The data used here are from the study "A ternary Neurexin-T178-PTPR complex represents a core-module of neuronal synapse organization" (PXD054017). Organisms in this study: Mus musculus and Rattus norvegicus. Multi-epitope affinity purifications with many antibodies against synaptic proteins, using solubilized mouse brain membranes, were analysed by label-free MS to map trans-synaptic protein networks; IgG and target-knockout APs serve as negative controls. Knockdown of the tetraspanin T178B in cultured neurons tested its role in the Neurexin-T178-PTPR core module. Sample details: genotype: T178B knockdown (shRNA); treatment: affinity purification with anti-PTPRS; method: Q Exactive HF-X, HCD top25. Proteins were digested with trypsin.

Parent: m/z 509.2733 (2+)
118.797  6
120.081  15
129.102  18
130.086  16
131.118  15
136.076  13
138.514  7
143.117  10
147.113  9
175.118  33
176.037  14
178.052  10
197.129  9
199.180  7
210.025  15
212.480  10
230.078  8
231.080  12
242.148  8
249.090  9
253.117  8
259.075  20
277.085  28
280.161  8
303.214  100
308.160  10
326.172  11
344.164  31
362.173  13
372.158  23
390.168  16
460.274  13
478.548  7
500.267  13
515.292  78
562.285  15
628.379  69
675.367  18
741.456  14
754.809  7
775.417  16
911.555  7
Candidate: (fo)-M(ox)TILPDKR (prob. 85%)
Modified residues: formylation on the N-terminus and oxidation on M1; Formula: C43H76N12O14S; Precursor mass error: -0.4 ppm; Explained intensity: 57%; Cleavages seen: 6 of 7; Observed mass: 1016.532 Da
Peak labels: y2 at 303.21, y4 at 515.29, y5 at 628.38, y1 at 175.12, b2 at 277.09, b3-H2O at 372.16, b2-H2O at 259.08, b3 at 390.17, b1 at 176.04, y6 at 741.46, p-H2O(2+) at 500.27, a3 at 362.17, b3-CH4SO at 326.17, a2 at 249.09